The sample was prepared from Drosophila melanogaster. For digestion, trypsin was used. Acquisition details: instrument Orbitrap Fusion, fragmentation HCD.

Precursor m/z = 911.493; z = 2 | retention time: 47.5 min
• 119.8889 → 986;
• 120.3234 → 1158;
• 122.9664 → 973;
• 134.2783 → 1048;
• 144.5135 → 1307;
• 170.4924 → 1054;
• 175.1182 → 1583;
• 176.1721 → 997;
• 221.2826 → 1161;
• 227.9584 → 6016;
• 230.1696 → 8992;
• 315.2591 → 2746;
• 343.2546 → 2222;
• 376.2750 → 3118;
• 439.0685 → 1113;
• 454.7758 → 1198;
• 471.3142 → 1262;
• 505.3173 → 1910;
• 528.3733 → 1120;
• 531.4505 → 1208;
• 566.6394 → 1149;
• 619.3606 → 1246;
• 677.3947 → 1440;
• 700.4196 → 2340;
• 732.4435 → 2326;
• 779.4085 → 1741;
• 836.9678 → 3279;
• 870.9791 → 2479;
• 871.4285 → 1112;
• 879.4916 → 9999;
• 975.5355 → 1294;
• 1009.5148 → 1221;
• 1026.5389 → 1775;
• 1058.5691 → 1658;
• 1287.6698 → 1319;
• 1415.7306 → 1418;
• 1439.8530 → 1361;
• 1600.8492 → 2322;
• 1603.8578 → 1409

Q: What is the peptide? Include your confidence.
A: [+229.1629]-IQTQM[+15.9949]QDLNEK[+229.1629] 99%

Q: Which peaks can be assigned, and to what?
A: {"intact tag": 230.1696, "a1": 315.2591, "b1": 343.2546, "y1": 376.2750, "b2": 471.3142, "y2": 505.3173, "y3": 619.3606, "b4": 700.4196, "y4": 732.4435, "precursor-CH4SO(2+)": 879.4916, "y6": 975.5355, "b7-CH4SO": 1026.5389, "y7-CH4SO": 1058.5691, "y9-CH4SO": 1287.6698, "y10-CH4SO": 1415.7306}

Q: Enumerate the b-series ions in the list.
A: b1, b2 and b4.

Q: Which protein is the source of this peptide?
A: Spectrin alpha chain (alpha-Spec, P13395), residues 1152 to 1162.

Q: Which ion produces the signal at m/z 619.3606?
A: The signal at m/z 619.3606 is annotated y3: the last 3 residues (NEK), charge 1+.

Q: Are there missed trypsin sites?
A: Zero.